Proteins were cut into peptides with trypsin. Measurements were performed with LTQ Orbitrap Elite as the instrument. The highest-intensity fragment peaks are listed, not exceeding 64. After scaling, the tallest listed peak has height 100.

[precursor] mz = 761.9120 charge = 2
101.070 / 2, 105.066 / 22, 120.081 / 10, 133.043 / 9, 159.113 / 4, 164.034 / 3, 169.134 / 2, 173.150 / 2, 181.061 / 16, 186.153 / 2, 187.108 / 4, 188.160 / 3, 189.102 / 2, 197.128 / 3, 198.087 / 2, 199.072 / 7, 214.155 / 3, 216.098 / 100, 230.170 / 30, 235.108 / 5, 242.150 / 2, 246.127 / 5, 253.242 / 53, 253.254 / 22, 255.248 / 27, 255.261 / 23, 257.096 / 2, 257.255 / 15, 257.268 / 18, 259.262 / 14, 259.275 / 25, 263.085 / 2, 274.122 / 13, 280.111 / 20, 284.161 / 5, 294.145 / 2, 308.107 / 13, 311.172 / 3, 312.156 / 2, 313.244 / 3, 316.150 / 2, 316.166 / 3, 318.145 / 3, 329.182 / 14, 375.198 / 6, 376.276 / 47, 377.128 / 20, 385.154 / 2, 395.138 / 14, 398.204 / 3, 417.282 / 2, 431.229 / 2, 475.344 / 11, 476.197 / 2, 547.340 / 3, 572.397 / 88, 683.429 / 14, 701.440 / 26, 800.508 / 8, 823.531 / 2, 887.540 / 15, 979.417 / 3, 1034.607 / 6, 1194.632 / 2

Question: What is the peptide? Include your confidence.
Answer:
1. SQIC[+57.0215]FSVEPVK[+229.1629]	confident, 99%

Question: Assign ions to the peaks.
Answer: [(101.070, "immonium Q"), (120.081, "immonium F"), (133.043, "immonium C(cam)"), (159.113, "internal-SV-CO"), (169.134, "internal-PV-CO"), (187.108, "internal-SV"), (197.128, "internal-PV"), (198.087, "b2-H2O"), (199.072, "b2-NH3"), (214.155, "internal-QI-CO"), (216.098, "b2"), (230.170, "intact tag"), (235.108, "internal-FS"), (242.150, "internal-QI"), (246.127, "internal-IC[+57.0215]-CO"), (274.122, "internal-IC[+57.0215]"), (280.111, "internal-C[+57.0215]F-CO"), (308.107, "internal-C[+57.0215]F"), (311.172, "b3-H2O"), (312.156, "b3-NH3"), (316.150, "internal-SVE"), (329.182, "b3"), (376.276, "y1"), (377.128, "internal-C[+57.0215]FS-H2O"), (395.138, "internal-C[+57.0215]FS"), (475.344, "y2"), (572.397, "y3"), (683.429, "y4-H2O"), (701.440, "y4"), (800.508, "y5"), (887.540, "y6"), (1034.607, "y7"), (1194.632, "y8")]

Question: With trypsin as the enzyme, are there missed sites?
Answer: None.